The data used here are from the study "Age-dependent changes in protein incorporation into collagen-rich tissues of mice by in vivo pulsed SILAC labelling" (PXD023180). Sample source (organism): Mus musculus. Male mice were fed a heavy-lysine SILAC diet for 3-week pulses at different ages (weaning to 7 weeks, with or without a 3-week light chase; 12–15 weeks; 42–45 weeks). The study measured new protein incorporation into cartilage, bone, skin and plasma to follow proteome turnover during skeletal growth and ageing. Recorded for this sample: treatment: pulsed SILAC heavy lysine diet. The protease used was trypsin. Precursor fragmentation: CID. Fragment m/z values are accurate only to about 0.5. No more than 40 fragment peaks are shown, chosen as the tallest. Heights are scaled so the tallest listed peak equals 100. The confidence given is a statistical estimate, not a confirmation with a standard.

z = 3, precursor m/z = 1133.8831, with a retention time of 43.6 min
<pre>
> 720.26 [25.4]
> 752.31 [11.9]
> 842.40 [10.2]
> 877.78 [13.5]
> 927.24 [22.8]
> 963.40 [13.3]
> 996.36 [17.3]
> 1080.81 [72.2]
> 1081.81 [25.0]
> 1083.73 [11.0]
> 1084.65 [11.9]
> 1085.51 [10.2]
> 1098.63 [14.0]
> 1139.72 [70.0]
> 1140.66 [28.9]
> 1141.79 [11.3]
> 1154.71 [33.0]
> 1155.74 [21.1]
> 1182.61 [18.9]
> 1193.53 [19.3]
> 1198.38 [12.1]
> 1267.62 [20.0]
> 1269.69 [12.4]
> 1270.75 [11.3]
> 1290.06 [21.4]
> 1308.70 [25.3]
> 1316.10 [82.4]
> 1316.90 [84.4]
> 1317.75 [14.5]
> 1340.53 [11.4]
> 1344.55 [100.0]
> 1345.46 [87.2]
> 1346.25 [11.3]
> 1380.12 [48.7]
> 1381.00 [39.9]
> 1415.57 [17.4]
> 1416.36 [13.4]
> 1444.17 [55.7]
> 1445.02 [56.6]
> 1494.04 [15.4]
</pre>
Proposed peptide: GNDGAVGAAGPP[+15.9949]GPTGPTGPP[+15.9949]GFP[+15.9949]GAVGAKGEAGPQGAR
Certainty: doubtful
Precursor neutral mass: 3398.627 Da
Peaks accounted for:
* 752.31 = b_10-H2O
* 842.40 = y_9
* 877.78 = y_29(3+)
* 927.24 = y_20(2+)
* 963.40 = b_12-NH3
* 1098.63 = y_12
* 1267.62 = y_28(2+)
* 1316.10 = y_29(2+)
* 1344.55 = y_30(2+)
* 1380.12 = y_31(2+)
* 1415.57 = y_32(2+)
* 1444.17 = y_33(2+)